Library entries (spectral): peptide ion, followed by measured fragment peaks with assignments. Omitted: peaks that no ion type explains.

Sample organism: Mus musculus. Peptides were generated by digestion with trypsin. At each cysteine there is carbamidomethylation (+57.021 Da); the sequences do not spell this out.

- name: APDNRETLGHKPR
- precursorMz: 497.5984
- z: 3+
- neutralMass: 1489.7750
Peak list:
710.38 (4407) <y12^2>
661.85 (4338) <y11^2>
604.33 (3074) <y10^2>
594.35 (2584) <y5>
537.33 (2471) <y4>
473.92 (10000) <y12^3>
403.23 (3752) <y10^3>
400.27 (1895) <y3>
297.68 (1784) <y5^2>
272.17 (1855) <y2>
269.17 (1812) <y4^2>
255.15 (788) <y2-17>
175.12 (6241) <y1>
169.10 (786) <b2>
158.09 (804) <y1-17>
141.10 (1147) <a2>
110.07 (2524) <immonium H>
END
Estimated probability: 99%

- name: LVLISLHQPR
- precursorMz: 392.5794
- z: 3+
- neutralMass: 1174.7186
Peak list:
850.49 (1872) <y7>
737.40 (9632) <y6>
720.38 (382) <y6-17>
719.39 (238) <y6-18>
650.37 (1565) <y5>
537.29 (3987) <y4>
531.82 (382) <y9^2>
482.29 (1855) <y8^2>
466.24 (598) <SLHQ internal>
425.75 (2458) <y7^2>
400.23 (2009) <y3>
369.21 (3718) <y6^2>
338.18 (475) <SLH internal>
325.69 (1063) <y5^2>
314.21 (816) <LIS internal>
296.20 (868) <LIS-18 internal>
272.17 (1988) <y2>
269.15 (2297) <y4^2>
266.12 (542) <HQ internal>
251.15 (320) <LH internal>
227.18 (1691) <LI internal>
213.16 (3186) <b2>
201.12 (672) <IS internal>
199.18 (5793) <LI-28 internal>
185.16 (10000) <a2>
175.12 (1194) <y1>
173.13 (1045) <IS-28 internal>
158.09 (225) <y1-17>
110.07 (1301) <immonium H>
END
Estimated probability: 99%